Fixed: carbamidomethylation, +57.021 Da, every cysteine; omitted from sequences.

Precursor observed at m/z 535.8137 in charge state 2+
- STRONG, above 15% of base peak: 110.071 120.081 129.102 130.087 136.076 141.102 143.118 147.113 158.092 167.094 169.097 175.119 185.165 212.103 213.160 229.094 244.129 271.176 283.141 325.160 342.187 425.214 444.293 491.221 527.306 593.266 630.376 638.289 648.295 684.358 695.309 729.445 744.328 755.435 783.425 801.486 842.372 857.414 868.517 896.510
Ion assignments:
  175.119 y1
  444.293 y4
  630.376 y5
  729.445 y6
  342.187 b3
  684.358 b6
  783.425 b7
  896.510 b8
  271.176 y2-NH3
  868.517 y7-NH3
  325.160 b3-NH3
  158.092 a2
  755.435 a7
  527.306 precursor-NH3++
Assignment: ANRVWGVLR (0.99)
Monoisotopic mass: 1069.6145 Da
Bond coverage: 6 of 8
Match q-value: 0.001
Protein: Beta-hexosaminidase (HEXB, F6VE62)
Location: 143-151
Taxon: Equus caballus

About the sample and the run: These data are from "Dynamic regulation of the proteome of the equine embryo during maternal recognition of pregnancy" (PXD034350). Source organism: Equus caballus. The sample: material: embryo (conceptus). Protease: trypsin. Instrument and fragmentation method: Q Exactive HF, HCD.